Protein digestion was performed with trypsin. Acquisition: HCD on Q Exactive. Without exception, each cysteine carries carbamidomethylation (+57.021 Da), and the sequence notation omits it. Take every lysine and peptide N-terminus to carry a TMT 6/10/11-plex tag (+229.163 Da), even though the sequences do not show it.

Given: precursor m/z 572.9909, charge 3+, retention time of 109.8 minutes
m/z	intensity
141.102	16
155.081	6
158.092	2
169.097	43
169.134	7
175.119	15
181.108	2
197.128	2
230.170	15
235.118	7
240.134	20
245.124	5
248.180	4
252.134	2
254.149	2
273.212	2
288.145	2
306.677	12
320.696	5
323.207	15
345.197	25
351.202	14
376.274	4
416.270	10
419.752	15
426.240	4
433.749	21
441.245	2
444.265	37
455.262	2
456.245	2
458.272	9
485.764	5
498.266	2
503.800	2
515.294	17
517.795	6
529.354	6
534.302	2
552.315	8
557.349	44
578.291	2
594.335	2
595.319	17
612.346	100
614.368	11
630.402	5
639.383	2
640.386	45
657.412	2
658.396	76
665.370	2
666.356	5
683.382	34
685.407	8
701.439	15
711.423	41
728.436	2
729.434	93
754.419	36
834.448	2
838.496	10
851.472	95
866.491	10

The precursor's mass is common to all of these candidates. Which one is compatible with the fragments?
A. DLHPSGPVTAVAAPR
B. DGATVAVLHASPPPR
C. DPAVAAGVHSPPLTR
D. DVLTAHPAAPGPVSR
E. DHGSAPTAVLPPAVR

D, namely DVLTAHPAAPGPVSR.

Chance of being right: 0.99
Peak annotations:
612.346 y6
851.472 y9
729.434 b5
658.396 b4
640.386 b4-H2O
557.349 b3
169.097 internal-PA
711.423 b5-H2O
444.265 b2
754.419 y8
683.382 y7
345.197 b1
433.749 b6^2+
240.134 internal-PAA
515.294 y5
595.319 y6-NH3
141.102 internal-PA-CO
175.119 y1
701.439 a5
230.170 tag ion
351.202 internal-PGPV
306.677 y6^2+
838.496 a6
866.491 b6
416.270 a2
458.272 y4
169.134 internal-PV-CO
235.118 internal-HP
155.081 internal-PG
517.795 b8^2+
529.354 a3
630.402 a4
666.356 y7-NH3
485.764 y10-H2O^2+
245.124 y2-NH3
426.240 y9^2+
158.092 y1-NH3
441.245 y4-NH3
254.149 internal-GPV
834.448 y9-NH3
498.266 y5-NH3
665.370 y7-H2O
252.134 internal-PGP
197.128 internal-PV
594.335 y6-H2O